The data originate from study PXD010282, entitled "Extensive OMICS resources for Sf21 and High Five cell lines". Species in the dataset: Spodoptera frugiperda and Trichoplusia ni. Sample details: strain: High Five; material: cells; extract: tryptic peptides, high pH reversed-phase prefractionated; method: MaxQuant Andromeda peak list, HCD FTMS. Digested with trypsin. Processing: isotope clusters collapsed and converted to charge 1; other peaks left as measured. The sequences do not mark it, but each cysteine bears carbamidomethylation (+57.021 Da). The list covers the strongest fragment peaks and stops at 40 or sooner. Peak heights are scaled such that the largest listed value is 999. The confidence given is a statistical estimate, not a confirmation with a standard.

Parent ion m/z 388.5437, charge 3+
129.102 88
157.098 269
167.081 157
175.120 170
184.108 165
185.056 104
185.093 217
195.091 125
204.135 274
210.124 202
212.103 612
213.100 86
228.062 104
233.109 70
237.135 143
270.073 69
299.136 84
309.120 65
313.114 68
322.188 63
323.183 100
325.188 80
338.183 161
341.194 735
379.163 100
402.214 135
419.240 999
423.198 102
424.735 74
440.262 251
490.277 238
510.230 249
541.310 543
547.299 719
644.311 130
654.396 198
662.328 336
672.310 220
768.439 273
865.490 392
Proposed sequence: SPNPNITVHGK
Certainty: 99%
Modifications: none | Elemental formula: C50H82N16O16 | Calculated monoisotopic mass: 1162.6095 Da | Explained intensity: 57% | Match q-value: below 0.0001 | Protein match: 26S proteasome non-ATPase regulatory subunit 1 (LOC118267453, A0A2H1W0Q6) | Residues: 878-888 | Neutral mass: 1162.609 Da | Order not fixed by the main ion series: S1-P2, G10-K11
Explained peaks: y(2) (204.135), y(3) (341.194), y(4) (440.262), y(5) (541.310), y(6) (654.396), y(7) (768.439), y(8) (865.490), b(2) (185.093), b(3) (299.136), b(5) (510.230), y(1)-18 (129.102), y(3)-18 (323.183), y(8)-17^2 (424.735), b(2)-18 (167.081), b(4)-17 (379.163), a(2) (157.098), int PN-28 (184.108), int PN (212.103), int VH (237.135), int PNI (325.188), int TVH (338.183), int PNPN (423.198)